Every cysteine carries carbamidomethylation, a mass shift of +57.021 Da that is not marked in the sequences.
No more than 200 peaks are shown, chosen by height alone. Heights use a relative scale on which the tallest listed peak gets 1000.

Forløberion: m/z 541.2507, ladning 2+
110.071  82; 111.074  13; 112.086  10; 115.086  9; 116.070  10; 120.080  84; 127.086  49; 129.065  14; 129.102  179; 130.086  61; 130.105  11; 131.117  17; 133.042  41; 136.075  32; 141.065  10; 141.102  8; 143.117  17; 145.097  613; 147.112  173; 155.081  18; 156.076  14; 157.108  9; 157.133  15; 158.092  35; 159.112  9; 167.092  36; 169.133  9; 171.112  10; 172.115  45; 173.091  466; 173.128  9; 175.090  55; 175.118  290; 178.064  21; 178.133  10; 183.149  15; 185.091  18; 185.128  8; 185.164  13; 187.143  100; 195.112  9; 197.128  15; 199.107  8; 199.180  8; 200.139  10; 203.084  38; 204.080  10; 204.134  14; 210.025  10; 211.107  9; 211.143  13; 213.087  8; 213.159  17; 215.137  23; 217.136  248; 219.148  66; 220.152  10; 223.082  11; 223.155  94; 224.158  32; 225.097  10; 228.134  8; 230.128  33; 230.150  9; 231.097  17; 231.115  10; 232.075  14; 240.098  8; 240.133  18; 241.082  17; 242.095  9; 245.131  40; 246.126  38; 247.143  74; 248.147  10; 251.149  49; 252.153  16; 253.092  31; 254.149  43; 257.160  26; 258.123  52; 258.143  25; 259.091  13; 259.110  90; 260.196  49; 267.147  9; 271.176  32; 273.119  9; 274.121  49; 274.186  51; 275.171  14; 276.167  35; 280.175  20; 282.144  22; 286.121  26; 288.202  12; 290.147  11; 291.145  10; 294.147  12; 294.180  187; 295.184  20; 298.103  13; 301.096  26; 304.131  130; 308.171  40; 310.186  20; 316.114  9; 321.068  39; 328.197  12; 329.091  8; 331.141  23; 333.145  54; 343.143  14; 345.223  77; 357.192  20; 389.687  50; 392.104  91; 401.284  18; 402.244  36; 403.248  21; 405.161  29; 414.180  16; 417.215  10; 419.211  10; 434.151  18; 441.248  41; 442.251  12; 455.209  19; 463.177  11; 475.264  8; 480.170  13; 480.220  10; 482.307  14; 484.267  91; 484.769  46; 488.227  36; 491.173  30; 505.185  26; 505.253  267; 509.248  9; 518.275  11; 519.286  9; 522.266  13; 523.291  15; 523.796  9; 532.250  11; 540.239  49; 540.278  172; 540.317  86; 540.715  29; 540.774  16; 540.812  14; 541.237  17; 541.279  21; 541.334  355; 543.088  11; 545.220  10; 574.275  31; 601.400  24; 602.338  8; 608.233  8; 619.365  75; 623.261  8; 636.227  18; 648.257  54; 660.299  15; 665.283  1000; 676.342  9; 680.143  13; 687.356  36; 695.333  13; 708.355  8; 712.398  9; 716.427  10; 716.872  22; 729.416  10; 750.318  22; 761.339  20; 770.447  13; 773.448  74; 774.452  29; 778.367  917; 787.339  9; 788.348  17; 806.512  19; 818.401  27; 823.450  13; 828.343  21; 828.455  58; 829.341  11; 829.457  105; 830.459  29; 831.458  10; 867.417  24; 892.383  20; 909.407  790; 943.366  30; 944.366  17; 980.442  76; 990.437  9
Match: TAMLCCAVR
Est. probability: 0.99
Calculated monoisotopic mass: 1080.4878 Da
Mass error: -0.9 ppm
Matched intensity: 56%
Cleavages seen: 8 of 8
Protein match: Myosin-binding protein C, cardiac-type (MYBPC3, Q14896)
Protein positions: 1197-1205
Taxon: Homo sapiens
Observed mass: 1080.487 Da
Residues the ladder does not order: none
Ions assigned:
y1 175.118
y2 274.186
y3 345.223
y4 505.253
y5 665.283
y5++ 333.145
y6 778.367
y6++ 389.687
y7 909.407
y7++ 455.209
y8 980.442
b2 173.091
b3 304.131
b4 417.215
y1-H2O 157.108
y1-NH3 158.092
y2-NH3 257.160
y3-NH3 328.197
y4-NH3 488.227
y5-NH3 648.257
y6-NH3 761.339
y7-NH3 892.383
b2-H2O 155.081
b3-H2O 286.121
a2 145.097
int AV-CO 143.117
int AV 171.112
int AM-CO 175.090
int AM 203.084
int CA-CO 204.080
int ML-CO 217.136
int CA 232.075
int ML 245.131
int LC-CO 246.126
int LC 274.121
int CC 321.068
int CAV 331.141
int CCA 392.104
int MLC 405.161
int LCC 434.151
int CCAV 491.173
int LCCA 505.185
imm(R-NH3) 112.086
imm(C(cam)) 133.042

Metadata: Sample from Homo sapiens. Conditions of this sample: clinical group: histologically normal; time: adult; material: heart; extract: SDS-PAGE gel protein fractionation; method: gel fractionation, LTQ Orbitrap Elite; fraction: 06. Fragmentation: HCD.